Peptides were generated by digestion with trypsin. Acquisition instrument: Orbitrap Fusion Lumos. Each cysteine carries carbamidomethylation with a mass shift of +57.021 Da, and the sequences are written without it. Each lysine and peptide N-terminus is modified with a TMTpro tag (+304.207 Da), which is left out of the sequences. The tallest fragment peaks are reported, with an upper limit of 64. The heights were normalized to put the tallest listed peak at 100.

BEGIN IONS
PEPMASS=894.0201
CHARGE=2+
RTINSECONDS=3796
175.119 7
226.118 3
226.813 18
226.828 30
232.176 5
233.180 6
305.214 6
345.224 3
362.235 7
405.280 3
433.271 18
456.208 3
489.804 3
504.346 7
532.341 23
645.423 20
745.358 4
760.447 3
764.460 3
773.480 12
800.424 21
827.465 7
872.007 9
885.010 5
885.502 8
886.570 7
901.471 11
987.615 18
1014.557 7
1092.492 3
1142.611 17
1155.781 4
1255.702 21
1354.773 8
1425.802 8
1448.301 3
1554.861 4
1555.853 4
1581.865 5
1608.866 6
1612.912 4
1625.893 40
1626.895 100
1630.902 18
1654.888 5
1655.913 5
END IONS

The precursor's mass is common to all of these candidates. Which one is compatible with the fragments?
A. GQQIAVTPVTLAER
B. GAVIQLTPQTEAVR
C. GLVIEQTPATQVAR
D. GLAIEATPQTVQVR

Candidate B, GAVIQLTPQTEAVR. The b and y ion matches total 4 for A, 17 for B, 5 for C and 5 for D.

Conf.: 99%
Fragment annotation:
175.12 y1
226.12 int. PQ
305.21 intact tag
345.22 y3
362.24 b1
405.28 a2
433.27 b2
456.21 int. PQTE
504.35 a3
532.34 b3
645.42 b4
773.48 b5
800.42 y7
885.01 parent-H2O^2+
885.50 parent-NH3^2+
886.57 b6
901.47 y8
987.62 b7
1014.56 y9
1142.61 y10
1255.70 y11
1354.77 y12
1425.80 y13
1612.91 b13